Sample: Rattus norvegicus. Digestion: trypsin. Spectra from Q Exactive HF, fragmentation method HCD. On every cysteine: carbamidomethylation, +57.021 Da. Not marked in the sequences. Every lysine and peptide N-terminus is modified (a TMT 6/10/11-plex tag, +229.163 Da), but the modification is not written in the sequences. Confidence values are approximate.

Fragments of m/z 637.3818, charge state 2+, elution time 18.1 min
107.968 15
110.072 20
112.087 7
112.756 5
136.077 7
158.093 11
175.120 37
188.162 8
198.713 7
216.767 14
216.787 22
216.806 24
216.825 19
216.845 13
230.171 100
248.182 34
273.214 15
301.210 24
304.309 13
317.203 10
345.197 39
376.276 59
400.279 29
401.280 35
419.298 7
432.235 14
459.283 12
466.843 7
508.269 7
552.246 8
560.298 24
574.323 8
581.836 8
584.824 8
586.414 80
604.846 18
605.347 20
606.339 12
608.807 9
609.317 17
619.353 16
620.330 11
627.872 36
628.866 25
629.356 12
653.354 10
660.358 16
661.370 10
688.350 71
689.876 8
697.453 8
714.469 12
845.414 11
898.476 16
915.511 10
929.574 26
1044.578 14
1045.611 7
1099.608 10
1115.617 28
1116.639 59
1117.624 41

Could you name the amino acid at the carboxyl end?
K (lysine).

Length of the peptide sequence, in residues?
Its length is 7 residues.

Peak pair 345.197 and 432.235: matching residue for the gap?
gap=87.038; residue=serine (S); residue mass=87.032

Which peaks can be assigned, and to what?
230.171 cleaved tag | 317.203 a1 | 345.197 b1 | 376.276 y1 | 432.235 b2 | 560.298 b3 | 586.414 y3 | 628.866 p-NH3++ | 688.350 b4 | 697.453 y4-NH3 | 714.469 y4 | 898.476 b6 | 929.574 y6

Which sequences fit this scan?
* DSQQPIK (confidence 0.95)

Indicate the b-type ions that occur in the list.
b1, b2, b3, b4 and b6.

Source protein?
WD repeat domain 33 (Wdr33, A0ABK0M1Z4), residues 265 to 271.

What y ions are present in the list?
y1, y3, y4 and y6.

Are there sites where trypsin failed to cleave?
Zero missed sites.